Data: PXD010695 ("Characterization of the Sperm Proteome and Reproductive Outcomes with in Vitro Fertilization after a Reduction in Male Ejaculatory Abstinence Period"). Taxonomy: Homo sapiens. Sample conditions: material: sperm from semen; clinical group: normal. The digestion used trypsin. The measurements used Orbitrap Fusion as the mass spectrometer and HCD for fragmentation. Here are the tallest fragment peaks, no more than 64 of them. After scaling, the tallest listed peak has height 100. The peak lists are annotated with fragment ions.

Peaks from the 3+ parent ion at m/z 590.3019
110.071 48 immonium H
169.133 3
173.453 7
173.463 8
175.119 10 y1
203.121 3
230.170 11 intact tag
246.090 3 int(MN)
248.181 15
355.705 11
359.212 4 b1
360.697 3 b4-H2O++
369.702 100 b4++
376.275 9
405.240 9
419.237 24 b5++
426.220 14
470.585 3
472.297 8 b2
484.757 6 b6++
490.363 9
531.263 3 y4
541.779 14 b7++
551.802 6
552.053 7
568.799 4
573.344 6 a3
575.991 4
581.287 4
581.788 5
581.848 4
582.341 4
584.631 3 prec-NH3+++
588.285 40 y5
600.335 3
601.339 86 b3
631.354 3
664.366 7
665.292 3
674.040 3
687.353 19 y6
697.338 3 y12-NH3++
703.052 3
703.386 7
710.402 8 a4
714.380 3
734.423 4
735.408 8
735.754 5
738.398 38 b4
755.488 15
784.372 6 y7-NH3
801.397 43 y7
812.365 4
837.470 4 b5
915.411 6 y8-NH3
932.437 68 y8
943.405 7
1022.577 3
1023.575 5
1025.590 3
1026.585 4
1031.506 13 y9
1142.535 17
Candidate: [TMT6plex]-EIEHVMNVGNQNR (99%)
PTMs: a TMT 6/10/11-plex tag on the N-terminus; Formula: C70[13C]4H122N23[15N]O24S; Calculated mass: 1767.8889 Da; Mass error: -2.8 ppm; Share of listed intensity explained: 71%; Residues the ladder does not order: N10-N12